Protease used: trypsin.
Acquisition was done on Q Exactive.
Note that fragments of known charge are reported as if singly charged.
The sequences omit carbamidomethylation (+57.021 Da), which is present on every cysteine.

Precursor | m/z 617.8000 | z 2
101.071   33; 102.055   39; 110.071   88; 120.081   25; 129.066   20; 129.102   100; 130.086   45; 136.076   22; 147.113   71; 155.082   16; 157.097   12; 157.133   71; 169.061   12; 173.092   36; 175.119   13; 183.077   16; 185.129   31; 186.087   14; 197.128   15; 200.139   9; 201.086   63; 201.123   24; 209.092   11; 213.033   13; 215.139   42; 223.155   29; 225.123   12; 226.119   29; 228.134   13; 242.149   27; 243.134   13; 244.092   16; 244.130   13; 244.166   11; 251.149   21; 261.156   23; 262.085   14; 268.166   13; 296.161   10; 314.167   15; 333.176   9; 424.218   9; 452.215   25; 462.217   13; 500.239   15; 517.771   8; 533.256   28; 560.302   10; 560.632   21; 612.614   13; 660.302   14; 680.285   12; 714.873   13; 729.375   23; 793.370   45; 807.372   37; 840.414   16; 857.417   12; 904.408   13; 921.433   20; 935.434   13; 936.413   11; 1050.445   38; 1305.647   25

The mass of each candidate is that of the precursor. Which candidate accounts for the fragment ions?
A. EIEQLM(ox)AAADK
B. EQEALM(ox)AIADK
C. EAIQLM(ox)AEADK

Option C.

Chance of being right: 99%
Fragment assignments: 129.102 is y1-H2O, 147.113 is y1, 201.086 is b2, 130.086 is y1-NH3, 793.370 is y7, 102.055 is a1, 173.092 is a2, 101.071 is imm Q, 533.256 is y5, 452.215 is y8-H2O++, 729.375 is y7-CH4SO, 921.433 is y8, 183.077 is b2-H2O, 314.167 is b3, 244.130 is y2-H2O, 462.217 is y4, 904.408 is y8-NH3, 680.285 is y6, 296.161 is b3-H2O, 333.176 is y3, 424.218 is b4-H2O